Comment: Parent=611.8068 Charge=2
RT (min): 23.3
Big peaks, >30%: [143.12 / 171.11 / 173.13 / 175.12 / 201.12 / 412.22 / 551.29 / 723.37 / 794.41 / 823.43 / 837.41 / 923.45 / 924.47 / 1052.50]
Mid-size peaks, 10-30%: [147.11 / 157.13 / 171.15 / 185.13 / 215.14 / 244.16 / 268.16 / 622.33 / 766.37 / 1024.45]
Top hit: AVEEATAFQTR [almost certain, 99%]
Modified residues: none; Chemical formula: C52H83N15O19; Bond coverage: 7 of 10; Measured neutral mass: 1221.599 Da; Residues the ladder does not order: A1-V2, F8-T10
Marked peaks: 175.12 y1, 143.12 a2, 171.11 b2, 723.37 y6, 794.41 y7, 923.45 y8, 551.29 y4, 1052.50 y9, 622.33 y5

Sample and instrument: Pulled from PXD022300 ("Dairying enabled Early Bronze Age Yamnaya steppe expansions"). Conditions of this sample: organism: Homo sapiens; material: dental calculus (ancient). Digested with trypsin. The measurements were made on Q Exactive HF.